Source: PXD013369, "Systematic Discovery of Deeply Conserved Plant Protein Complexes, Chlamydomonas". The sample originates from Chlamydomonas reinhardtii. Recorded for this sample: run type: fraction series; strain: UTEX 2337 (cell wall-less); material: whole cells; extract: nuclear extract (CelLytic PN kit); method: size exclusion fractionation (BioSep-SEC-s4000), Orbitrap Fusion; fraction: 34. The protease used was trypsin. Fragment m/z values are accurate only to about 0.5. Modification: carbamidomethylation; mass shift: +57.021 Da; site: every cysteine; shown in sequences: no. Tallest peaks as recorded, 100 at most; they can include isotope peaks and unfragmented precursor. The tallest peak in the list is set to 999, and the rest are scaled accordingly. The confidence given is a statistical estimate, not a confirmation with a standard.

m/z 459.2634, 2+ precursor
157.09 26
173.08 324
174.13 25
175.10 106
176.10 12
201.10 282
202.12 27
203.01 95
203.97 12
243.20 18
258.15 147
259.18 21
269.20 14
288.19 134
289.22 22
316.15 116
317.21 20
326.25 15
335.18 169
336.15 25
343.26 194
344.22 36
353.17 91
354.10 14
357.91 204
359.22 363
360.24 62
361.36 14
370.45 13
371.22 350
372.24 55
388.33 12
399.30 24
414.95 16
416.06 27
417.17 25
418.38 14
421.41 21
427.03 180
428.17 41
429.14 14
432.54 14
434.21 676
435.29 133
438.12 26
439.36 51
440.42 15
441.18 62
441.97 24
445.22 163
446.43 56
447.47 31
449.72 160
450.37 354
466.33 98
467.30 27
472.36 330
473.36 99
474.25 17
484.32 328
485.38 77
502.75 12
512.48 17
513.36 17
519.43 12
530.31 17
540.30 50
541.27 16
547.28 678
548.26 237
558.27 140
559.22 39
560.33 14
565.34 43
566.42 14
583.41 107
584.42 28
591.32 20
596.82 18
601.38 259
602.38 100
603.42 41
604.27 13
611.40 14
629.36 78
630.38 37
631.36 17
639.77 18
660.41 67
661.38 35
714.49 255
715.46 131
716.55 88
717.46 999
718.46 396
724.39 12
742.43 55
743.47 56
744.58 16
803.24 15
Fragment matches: 175.10 [y1 +R], 335.18 [y2 +C], 434.21 [y3 +V], 547.28 [y4 +L], 660.41 [y5 +L], 717.46 [y6 +G], 359.22 [y6^2], 201.10 [b2 +SL], 258.15 [b3 +G], 371.22 [b4 +L], 484.32 [b5 +L], 583.41 [b6 +V], 743.47 [b7 +C], 157.09 [y1-18], 353.17 [b4-18], 466.33 [b5-18], 565.34 [b6-18], 173.08 [a2], 343.26 [a4], 450.37 [precursor-18^2], 354.10 [b4-18+i], 372.24 [b4+i], 435.29 [y3+i], 467.30 [b5-18+i], 485.38 [b5+i], 548.26 [y4+i], 566.42 [b6-18+i], 584.42 [b6+i], 661.38 [y5+i], 718.46 [y6+i], 744.58 [b7+i]
Interpretation: SLGLLVCR [99%]
Chemical formula: C39H72N12O11S; Theoretical neutral mass: 916.5164 Da; Bond coverage: 6 of 7; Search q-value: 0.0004; Protein: Sm domain-containing protein (CHLRE_03g164101v5, A8IFM6); Position in protein: 67-74; Order taken from the database: S1-L2